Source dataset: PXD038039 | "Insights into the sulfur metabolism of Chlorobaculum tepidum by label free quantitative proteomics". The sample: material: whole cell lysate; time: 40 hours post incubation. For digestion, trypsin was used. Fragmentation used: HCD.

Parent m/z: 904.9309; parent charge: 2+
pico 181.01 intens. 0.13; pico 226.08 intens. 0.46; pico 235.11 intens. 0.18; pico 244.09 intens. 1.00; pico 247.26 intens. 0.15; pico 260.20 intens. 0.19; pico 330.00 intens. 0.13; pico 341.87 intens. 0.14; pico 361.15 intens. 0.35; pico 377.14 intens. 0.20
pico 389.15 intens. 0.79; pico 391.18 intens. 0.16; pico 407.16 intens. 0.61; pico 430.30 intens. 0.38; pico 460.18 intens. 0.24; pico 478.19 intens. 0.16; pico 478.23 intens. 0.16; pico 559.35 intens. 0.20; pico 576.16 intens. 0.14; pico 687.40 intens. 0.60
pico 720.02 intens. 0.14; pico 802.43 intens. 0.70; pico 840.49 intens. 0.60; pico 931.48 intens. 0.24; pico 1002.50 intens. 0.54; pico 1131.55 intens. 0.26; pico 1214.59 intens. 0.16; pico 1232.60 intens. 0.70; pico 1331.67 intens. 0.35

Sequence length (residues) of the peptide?
17 residues.

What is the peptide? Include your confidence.
ENYAVTEAEN(deam)GAEGLIK - 99%

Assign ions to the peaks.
{"b2-H2O": 226.08, "internal-YA": 235.11, "b2": 244.09, "y2": 260.20, "b3-H2O": 389.15, "b3": 407.16, "y4": 430.30, "b4-H2O": 460.18, "b4": 478.19, "y5": 559.35, "y7": 687.40, "y8": 802.43, "y9": 931.48, "y10": 1002.50, "y11": 1131.55, "y12-H2O": 1214.59, "y12": 1232.60, "y13": 1331.67}

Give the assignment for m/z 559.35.
What appears at m/z 559.35 is y5, namely the last 5 residues (EGLIK), charge 1+.

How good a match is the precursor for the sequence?
By calculation the m/z is 904.9311, which means an error of -0.2 ppm.